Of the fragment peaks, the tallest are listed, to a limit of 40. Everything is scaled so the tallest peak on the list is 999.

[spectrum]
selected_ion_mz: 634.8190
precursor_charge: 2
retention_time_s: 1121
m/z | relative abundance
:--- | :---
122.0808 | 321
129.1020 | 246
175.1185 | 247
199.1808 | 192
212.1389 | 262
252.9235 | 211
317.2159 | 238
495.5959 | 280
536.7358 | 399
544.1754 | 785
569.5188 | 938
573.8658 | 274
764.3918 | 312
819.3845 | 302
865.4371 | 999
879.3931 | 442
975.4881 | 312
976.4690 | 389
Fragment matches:
m/z 317.2159: y(3)
m/z 764.3918: y(7)
m/z 865.4371: y(8)
m/z 129.1020: y(1)-H2O
m/z 975.4881: y(9)-H2O
m/z 976.4690: y(9)-NH3
m/z 212.1389: b(2)-CH4SO
Candidate: M(ox)KQTANDFLGK
Confidence in the match: 0.90
Formula: C54H89N15O18S | Calculated monoisotopic mass: 1267.6231 Da | Precursor mass error: +0.3 ppm | Intensity explained: 39% | Measured neutral mass: 1267.623 Da | Stretches of unproven order: M1-Q3, A5-F8, L9-K11

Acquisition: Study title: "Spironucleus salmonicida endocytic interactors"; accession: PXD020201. Species sampled: Spironucleus salmonicida. The enzyme used for digestion was trypsin. Tandem mass spectra were obtained on Orbitrap Fusion Lumos.